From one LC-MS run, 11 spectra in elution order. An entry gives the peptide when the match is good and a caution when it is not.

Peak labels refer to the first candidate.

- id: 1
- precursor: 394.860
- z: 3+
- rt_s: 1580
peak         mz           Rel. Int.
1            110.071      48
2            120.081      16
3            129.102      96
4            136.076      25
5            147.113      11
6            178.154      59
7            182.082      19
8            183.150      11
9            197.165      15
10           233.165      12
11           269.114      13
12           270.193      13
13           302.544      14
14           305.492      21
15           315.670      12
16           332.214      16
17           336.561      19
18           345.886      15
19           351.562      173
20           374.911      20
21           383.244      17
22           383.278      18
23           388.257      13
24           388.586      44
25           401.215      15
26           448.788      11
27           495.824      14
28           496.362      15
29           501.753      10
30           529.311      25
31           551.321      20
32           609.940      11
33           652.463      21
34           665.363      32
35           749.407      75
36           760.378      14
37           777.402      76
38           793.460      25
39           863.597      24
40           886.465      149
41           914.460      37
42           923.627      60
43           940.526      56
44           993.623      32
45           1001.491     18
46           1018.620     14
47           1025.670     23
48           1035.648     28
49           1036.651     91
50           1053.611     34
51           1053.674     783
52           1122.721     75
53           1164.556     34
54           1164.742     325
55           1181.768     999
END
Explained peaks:
182.082 → y_1
269.114 → y_2
315.670 → b_5²⁺
777.402 → b_6
914.460 → b_7
1001.491 → b_8
760.378 → b_6-NH3
749.407 → a_6
886.465 → a_7
110.071 → H immonium
120.081 → F immonium
136.076 → Y immonium
Top hit: RRTESFHSY
Confidence: 90%
Likely interfering peptide: KIFKNFKEK/3 at m/z 394.57, with y_1 147.113, y_4 551.321, y_5 665.363, y_6 793.460, y_7 940.526, y_8 1053.611

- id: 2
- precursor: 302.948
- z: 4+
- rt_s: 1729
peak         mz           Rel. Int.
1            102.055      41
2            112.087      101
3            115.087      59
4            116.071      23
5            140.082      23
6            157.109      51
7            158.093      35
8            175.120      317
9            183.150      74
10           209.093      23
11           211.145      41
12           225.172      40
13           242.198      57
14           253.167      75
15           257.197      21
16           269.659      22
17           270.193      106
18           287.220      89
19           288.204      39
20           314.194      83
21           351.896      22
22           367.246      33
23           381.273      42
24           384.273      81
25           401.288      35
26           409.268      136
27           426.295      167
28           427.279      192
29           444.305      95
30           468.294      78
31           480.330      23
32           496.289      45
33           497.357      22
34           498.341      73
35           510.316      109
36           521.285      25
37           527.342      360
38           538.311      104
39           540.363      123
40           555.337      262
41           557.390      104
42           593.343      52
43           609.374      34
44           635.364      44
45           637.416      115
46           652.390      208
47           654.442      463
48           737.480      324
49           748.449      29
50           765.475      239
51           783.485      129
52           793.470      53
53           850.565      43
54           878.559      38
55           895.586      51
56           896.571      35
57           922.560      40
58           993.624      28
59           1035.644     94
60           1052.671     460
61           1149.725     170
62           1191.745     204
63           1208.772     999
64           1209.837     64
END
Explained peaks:
175.120 → y_1
444.305 → y_3
557.390 → y_4
654.442 → y_5
783.485 → y_6
1052.671 → y_8
270.193 → b_2
426.295 → b_3
555.337 → b_4
652.390 → b_5
765.475 → b_6
878.559 → b_7
157.109 → y_1-H2O
158.093 → y_1-NH3
314.194 → y_2-NH3
427.279 → y_3-NH3
540.363 → y_4-NH3
637.416 → y_5-NH3
922.560 → y_7-NH3
1035.644 → y_8-NH3
253.167 → b_2-NH3
409.268 → b_3-NH3
538.311 → b_4-NH3
269.659 → b_4-NH3²⁺
635.364 → b_5-NH3
748.449 → b_6-NH3
242.198 → a_2
527.342 → a_4
737.480 → a_6
850.565 → a_7
1208.772 → precursor
183.150 → internal PL-CO
211.145 → internal PL
480.330 → internal PLLR
496.289 → internal LREP
102.055 → E immonium
112.087 → R-NH3 immonium
Top hit: RLREPLLRR
Confidence: 99%

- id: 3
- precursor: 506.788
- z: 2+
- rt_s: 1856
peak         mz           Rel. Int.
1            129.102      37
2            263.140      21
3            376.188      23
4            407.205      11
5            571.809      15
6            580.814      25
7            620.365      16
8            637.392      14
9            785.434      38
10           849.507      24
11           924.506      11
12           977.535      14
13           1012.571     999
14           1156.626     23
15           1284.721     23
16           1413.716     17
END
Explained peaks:
376.188 → y_3
785.434 → y_7
637.392 → b_6
924.506 → y_8-NH3
620.365 → b_6-NH3
1012.571 → precursor
Top hit: ARGPVRPPY
Confidence: 90%

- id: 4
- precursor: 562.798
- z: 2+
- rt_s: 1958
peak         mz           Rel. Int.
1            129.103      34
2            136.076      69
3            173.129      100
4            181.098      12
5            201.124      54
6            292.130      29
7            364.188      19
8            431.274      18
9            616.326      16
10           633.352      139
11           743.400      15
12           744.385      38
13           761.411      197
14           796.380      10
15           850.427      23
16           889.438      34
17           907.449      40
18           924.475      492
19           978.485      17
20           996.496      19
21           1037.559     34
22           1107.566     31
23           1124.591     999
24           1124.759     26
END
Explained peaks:
431.274 → y_3
633.352 → y_5
761.411 → y_6
924.475 → y_7
1037.559 → y_8
201.124 → b_2
364.188 → b_3
850.427 → b_7
978.485 → b_8
129.103 → y_1-H2O
616.326 → y_5-NH3
744.385 → y_6-NH3
907.449 → y_7-NH3
173.129 → a_2
1124.591 → precursor
292.130 → internal YQ
136.076 → Y immonium
Top hit: SLYQAMRQK
Confidence: 99%

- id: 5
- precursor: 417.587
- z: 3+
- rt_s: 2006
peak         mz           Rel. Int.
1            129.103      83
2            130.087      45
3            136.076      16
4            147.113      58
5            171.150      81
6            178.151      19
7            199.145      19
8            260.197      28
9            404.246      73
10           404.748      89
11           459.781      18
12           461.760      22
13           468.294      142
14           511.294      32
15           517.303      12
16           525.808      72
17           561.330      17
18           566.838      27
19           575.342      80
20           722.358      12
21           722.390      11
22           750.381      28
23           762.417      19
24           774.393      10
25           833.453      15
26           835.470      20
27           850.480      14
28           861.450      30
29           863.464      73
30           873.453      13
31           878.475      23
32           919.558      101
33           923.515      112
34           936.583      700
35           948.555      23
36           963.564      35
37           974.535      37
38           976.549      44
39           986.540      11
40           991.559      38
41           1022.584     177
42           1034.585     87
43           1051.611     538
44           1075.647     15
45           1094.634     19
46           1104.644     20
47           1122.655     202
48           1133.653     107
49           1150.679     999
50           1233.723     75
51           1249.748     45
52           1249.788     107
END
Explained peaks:
147.113 → y_1
260.197 → y_2
1122.655 → y_9
878.475 → b_7
991.559 → b_8
1104.644 → b_9
129.103 → y_1-H2O
130.087 → y_1-NH3
861.450 → b_7-NH3
974.535 → b_8-NH3
850.480 → a_7
963.564 → a_8
136.076 → Y immonium
Top hit: KTLERSYLLK
Confidence: 90%

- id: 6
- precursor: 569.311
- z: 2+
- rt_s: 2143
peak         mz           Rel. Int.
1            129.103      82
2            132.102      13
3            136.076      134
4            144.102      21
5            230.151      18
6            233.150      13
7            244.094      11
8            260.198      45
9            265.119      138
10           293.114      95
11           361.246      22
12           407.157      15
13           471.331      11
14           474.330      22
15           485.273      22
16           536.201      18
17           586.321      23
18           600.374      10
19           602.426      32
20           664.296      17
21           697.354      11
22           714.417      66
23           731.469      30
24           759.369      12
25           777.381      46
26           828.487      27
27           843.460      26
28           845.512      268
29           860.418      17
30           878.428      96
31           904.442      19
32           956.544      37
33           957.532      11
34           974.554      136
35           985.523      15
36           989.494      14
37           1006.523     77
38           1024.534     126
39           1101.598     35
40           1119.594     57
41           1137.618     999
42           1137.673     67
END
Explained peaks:
132.102 → y_1
260.198 → y_2
361.246 → y_3
474.330 → y_4
602.426 → y_5
731.469 → y_6
845.512 → y_7
974.554 → y_8
293.114 → b_2
407.157 → b_3
536.201 → b_4
664.296 → b_5
777.381 → b_6
878.428 → b_7
1006.523 → b_8
828.487 → y_7-NH3
956.544 → y_8-H2O
957.532 → y_8-NH3
759.369 → b_6-H2O
860.418 → b_7-H2O
989.494 → b_8-NH3
265.119 → a_2
1137.618 → precursor
230.151 → internal TK
244.094 → internal EN
471.331 → internal KLTK
485.273 → internal NEKL
136.076 → Y immonium
Top hit: YENEKLTKL
Confidence: 99%

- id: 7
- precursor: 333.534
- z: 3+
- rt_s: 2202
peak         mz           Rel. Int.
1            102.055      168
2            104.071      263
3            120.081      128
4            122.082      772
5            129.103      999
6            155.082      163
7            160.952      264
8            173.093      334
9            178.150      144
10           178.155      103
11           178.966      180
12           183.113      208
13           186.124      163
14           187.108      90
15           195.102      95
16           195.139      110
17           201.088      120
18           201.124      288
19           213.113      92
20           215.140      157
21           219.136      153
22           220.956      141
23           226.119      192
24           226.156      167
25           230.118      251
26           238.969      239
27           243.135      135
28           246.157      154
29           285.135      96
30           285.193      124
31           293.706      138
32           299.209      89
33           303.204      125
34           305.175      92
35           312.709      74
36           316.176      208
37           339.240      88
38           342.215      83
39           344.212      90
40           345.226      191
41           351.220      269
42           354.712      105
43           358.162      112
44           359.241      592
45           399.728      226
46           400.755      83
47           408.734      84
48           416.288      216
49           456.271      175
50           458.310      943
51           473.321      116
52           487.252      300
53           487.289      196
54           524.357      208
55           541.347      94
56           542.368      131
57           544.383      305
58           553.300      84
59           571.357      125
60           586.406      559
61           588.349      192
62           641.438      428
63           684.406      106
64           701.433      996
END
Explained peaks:
303.204 → y_3
416.288 → y_4
544.383 → y_5
641.438 → y_6
243.135 → b_2
358.162 → b_3
285.193 → y_3-H2O
312.709 → y_6-NH3²⁺
215.140 → a_2
102.055 → E immonium
Top hit: IEDPKLGKV
Confidence: 90%

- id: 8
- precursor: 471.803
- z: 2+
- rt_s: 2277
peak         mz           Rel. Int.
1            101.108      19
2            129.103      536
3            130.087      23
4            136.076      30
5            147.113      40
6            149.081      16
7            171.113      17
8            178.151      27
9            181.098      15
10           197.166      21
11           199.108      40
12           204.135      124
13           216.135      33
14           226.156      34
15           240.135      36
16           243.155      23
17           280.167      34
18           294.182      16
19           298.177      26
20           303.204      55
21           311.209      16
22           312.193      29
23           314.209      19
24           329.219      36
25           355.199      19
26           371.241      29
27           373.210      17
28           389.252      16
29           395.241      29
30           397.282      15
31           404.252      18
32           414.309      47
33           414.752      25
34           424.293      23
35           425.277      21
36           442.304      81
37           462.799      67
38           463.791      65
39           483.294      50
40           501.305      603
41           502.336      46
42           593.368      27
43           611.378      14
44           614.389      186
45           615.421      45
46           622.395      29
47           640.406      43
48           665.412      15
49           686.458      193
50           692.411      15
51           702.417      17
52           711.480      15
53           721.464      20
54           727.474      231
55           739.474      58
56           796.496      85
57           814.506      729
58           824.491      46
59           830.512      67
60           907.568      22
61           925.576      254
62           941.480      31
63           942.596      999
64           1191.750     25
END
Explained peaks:
147.113 → y_1
204.135 → y_2
303.204 → y_3
404.252 → y_4
501.305 → y_5
614.389 → y_6
727.474 → y_7
814.506 → y_8
216.135 → b_2
329.219 → b_3
442.304 → b_4
640.406 → b_6
739.474 → b_7
796.496 → b_8
129.103 → y_1-H2O
130.087 → y_1-NH3
483.294 → y_5-H2O
199.108 → b_2-NH3
311.209 → b_3-H2O
312.193 → b_3-NH3
424.293 → b_4-H2O
425.277 → b_4-NH3
622.395 → b_6-H2O
721.464 → b_7-H2O
101.108 → a_1
414.309 → a_4
711.480 → a_7
462.799 → precursor-H2O²⁺
942.596 → precursor
280.167 → internal PTV-H2O
298.177 → internal PTV
314.209 → internal SII
355.199 → internal PTVG
Top hit: KSIIPTVGK
Confidence: 99%

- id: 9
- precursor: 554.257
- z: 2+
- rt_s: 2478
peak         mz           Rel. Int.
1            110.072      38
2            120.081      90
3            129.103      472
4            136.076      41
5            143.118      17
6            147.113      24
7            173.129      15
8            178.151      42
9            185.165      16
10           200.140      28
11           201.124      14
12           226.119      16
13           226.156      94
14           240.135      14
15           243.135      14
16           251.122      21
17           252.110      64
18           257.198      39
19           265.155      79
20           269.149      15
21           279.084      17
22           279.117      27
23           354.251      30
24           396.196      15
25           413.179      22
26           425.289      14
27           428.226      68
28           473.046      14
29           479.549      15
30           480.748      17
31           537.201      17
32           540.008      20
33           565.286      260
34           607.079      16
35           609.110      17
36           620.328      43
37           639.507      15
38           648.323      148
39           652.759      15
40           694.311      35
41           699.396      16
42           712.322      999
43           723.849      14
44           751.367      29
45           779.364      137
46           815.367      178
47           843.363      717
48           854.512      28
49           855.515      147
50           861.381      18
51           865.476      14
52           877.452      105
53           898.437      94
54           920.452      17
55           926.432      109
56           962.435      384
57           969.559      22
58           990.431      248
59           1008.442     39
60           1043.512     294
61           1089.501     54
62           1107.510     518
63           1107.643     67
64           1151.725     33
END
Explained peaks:
265.155 → y_2
396.196 → y_3
428.226 → b_4
565.286 → b_5
712.322 → b_6
843.363 → b_7
990.431 → b_8
648.323 → b_6-CH4SO
694.311 → b_6-H2O
779.364 → b_7-CH4SO
413.179 → b_7-H2O²⁺
926.432 → b_8-CH4SO
815.367 → a_7
962.435 → a_8
1107.510 → precursor
251.122 → internal MF-CO
279.084 → internal M(+15.99)M
279.117 → internal MF
110.072 → H immonium
120.081 → F immonium
Top hit: RVGDHM(+15.99)MFV
Confidence: 99%

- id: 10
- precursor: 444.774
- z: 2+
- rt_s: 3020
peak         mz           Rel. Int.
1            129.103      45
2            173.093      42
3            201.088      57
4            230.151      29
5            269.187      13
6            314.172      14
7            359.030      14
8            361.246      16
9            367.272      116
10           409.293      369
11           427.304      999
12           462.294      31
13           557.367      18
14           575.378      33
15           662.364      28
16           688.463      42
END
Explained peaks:
361.246 → y_3
462.294 → y_4
575.378 → y_5
688.463 → y_6
201.088 → b_2
314.172 → b_3
557.367 → y_5-H2O
173.093 → a_2
Top hit: AELLTKTL
Confidence: 70%
Next best: AEIIITKT, 15%
More than one peptide fits the precursor and some of the fragments.

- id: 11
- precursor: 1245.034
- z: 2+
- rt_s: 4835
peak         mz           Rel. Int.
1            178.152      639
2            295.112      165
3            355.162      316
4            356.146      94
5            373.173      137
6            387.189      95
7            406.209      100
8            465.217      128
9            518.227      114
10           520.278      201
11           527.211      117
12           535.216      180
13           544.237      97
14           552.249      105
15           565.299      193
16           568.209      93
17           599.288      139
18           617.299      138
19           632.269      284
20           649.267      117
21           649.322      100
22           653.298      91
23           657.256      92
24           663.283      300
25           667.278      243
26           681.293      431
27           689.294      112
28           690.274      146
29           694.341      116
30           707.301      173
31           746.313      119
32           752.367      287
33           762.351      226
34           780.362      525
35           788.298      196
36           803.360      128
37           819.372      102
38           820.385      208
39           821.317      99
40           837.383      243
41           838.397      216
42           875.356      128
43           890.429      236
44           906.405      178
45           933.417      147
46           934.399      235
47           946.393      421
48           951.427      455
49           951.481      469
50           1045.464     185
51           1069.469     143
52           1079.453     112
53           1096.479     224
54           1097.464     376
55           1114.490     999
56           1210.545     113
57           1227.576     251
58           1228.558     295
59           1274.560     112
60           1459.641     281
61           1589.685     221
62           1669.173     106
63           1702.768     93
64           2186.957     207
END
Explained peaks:
535.216 → y_4
632.269 → y_5
746.313 → y_6
875.356 → y_7
946.393 → y_8
1045.464 → y_9
1274.560 → y_11
1459.641 → y_13
2186.957 → y_19
657.256 → b_5
788.298 → b_6
Top hit: (+42.01)-MEPEQMLEGQTQVAENPHSEY
Confidence: 99%

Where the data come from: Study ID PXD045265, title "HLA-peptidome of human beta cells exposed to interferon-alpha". In terms of species, the sample is from Homo sapiens. Immunopeptidomics of the human ECN90 beta-cell line, resting or exposed to interferon-alpha, to see how the cytokine changes the HLA class I peptide repertoire. Only interferon-alpha-treated runs are present in this subset, with biological replicates split into odd and even HPLC fractions. Sample conditions: strain: ECN90 beta-cell line; material: pancreatic beta cells; treatment: interferon-alpha; fraction: odd HPLC fractions pool. The spectra come from peptides that were not subjected to protease digestion. Source instrument: Q Exactive HF.